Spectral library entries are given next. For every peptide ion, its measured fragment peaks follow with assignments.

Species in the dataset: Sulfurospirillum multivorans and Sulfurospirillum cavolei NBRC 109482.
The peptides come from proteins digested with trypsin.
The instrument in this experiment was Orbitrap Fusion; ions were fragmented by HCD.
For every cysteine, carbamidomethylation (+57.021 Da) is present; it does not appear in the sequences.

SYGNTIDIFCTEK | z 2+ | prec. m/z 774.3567
110.071;27
120.081;38 imm(F)
129.102;86 y1-H2O
130.086;30 y1-NH3
136.076;137 imm(Y)
147.113;69 y1
169.134;16
171.149;14
172.072;37 internal GN
173.128;16
173.451;36
173.455;28
178.086;33
187.144;23 internal TI-CO
197.129;19 internal TI-H2O
198.087;14 internal NT-H2O
201.123;22 internal ID-CO
202.082;20
213.087;31
215.139;21 internal TI
216.098;45 internal NT
221.092;16 internal YG
223.108;1000 a2
227.114;13
229.118;19 internal ID
240.134;14
251.103;250 b2
255.109;52 internal GNT-H2O
256.093;15
258.145;35 y2-H2O
273.119;84 internal GNT
276.155;36 y2
284.161;18
290.113;21 b3-H2O
308.108;16 internal FC
308.124;83 b3
311.171;13
312.156;21 internal TID-H2O
316.124;15
323.171;16
330.166;16 internal TID
335.135;30 internal YGN
340.198;17
341.182;32
342.202;13 internal IDI
365.182;15
368.193;22
376.187;19 internal DIF
377.146;41
377.203;111 y3
394.172;17 a4
418.172;19
422.168;37 b4
426.199;13
436.183;13 internal YGNT
444.209;13 internal NTID
460.183;21
470.167;35
475.282;19
478.195;18
483.220;17
484.204;15
487.194;27
488.178;43
501.231;15
504.246;15 y8-H2O^2+
505.205;66 b5-H2O
506.189;31 b5-NH3
519.224;15 y4-H2O
523.215;52 b5
537.234;216 y4
538.198;13 internal FCTE
546.256;15
554.772;13 y9-H2O^2+
573.267;29
590.294;14
591.278;29
600.279;15
601.262;16
611.793;21 y10-H2O^2+
618.289;28 b6-H2O
619.275;17 b6-NH3
640.303;20 y11-H2O^2+
640.804;21 y11-H2O^2+ isotope
684.303;338 y5
765.851;14 precursor-NH3^2+
797.387;193 y6
837.305;18
894.402;16 y7-H2O
912.414;634 y7
949.559;48
1025.499;295 y8
1108.536;23 y9-H2O
1126.546;169 y9
1134.598;40
1223.565;16 y10-NH3
1240.589;50 y10
1279.600;37 y11-H2O
1280.587;93 y11-NH3
1297.611;253 y11
Assignment confidence: 99%

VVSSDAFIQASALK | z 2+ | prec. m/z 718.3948
110.071;13
120.081;17 imm(F)
129.102;65 y1-H2O
130.086;25 y1-NH3
136.062;20
136.076;29
137.516;20
137.628;11
143.118;12
147.076;23 internal SS-CO
147.113;69 y1
157.061;16 internal SS-H2O
159.113;13 internal VS-CO
171.149;1000 a2
173.128;11
173.453;52
175.071;28 internal SS
175.119;13
187.071;12 internal DA
187.108;46 internal VS
199.144;471 b2
200.103;11 internal QA
216.080;16
219.113;12 internal AF
241.155;11
242.150;16 internal IQ
256.129;16
260.197;45 y2
261.123;20
268.166;28 b3-H2O
272.088;45 internal SSD-H2O
274.103;27 internal SDA
286.176;73 b3
289.118;28
290.098;83 internal SSD
295.111;17
313.187;10 internal IQA
318.148;23
331.234;46 y3
333.141;12
334.140;25 internal DAF
340.162;11
341.146;12
343.125;27
355.198;24 b4-H2O
358.172;12 internal QASA
360.155;43
361.135;69 internal SSDA
371.156;12
389.167;20 internal VSSD
389.219;15 internal FIQ
408.195;27
418.266;112 y4
421.172;17 internal SDAF
432.209;15
442.194;20
459.224;25
460.204;44
460.255;12 internal AFIQ
470.225;16 b5-H2O
471.257;23
472.183;16
480.210;21
488.235;21 b5
489.304;135 y5
490.194;36
508.204;63
534.257;11
541.262;15 b6-H2O
559.273;18 b6
589.263;13
599.352;28 y6-H2O
600.336;45 y6-NH3
603.279;17
607.273;24
617.363;201 y6
621.289;34
624.331;22
706.343;11 b7
730.447;241 y7
749.349;16
802.376;11
820.385;27
830.438;33
877.516;238 y8
889.407;12
907.416;11
948.553;160 y9
960.444;30
961.483;45
978.454;18
1060.549;14
1063.580;133 y10
1091.536;13
1131.583;22
1150.612;150 y11
1201.624;16
1219.634;39 y12-H2O
1237.643;684 y12
1336.713;31 y13
Assignment confidence: 99%